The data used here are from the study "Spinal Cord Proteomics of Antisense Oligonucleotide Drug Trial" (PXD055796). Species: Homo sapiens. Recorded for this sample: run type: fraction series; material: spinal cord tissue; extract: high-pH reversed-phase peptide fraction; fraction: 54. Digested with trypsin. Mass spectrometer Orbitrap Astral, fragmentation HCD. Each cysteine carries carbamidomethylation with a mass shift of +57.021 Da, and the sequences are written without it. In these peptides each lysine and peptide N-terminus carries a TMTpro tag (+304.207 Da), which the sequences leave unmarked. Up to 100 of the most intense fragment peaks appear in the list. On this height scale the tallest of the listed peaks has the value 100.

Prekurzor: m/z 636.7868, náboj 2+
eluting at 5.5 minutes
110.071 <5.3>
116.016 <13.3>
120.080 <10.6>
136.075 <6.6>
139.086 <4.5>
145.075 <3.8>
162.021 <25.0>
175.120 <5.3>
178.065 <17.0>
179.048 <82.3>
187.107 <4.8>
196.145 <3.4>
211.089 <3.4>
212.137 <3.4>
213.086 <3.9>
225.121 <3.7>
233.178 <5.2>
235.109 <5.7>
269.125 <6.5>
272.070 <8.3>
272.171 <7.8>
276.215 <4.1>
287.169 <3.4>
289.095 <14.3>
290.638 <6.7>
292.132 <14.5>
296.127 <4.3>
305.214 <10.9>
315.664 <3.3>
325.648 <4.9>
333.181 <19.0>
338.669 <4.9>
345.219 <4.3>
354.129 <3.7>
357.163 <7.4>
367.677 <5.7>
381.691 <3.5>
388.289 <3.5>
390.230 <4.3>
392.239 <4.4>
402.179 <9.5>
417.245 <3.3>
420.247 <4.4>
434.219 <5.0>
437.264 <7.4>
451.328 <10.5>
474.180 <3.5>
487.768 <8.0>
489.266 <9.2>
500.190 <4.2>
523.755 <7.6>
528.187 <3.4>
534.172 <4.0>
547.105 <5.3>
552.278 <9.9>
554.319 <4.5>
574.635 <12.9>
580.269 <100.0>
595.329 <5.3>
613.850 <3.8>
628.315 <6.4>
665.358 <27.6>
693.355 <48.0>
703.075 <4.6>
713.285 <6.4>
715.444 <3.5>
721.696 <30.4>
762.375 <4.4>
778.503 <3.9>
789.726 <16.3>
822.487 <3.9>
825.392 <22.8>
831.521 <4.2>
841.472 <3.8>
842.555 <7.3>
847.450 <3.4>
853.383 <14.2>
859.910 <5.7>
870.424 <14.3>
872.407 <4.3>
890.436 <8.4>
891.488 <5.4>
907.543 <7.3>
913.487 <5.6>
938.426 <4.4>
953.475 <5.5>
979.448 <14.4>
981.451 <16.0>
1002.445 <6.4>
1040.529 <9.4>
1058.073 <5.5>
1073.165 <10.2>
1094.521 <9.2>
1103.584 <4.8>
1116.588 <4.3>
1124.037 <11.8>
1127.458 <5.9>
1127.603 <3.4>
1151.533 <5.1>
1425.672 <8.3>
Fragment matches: y1 +C = 179.048; y2 +L = 292.132; b1 +D = 420.247; b2 +C = 580.269; b3 +L = 693.355; b4 +C = 853.383; b5 +Q = 981.451; b6 +L = 1094.521; y3-H2O = 402.179; a1 = 392.239; a2 = 552.278; a3 = 665.358; a4 = 825.392; cleaved tag = 305.214
Assignment: DCLCQLC [secure]
Modified residues: only the fixed ones; Monoisotopic mass: 1271.5633 Da; Mass error: -3.3 ppm; Cleavages seen: 6 of 6; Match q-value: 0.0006; From protein: Actin-binding LIM protein 1 (ABLIM1, O14639); Organism: Homo sapiens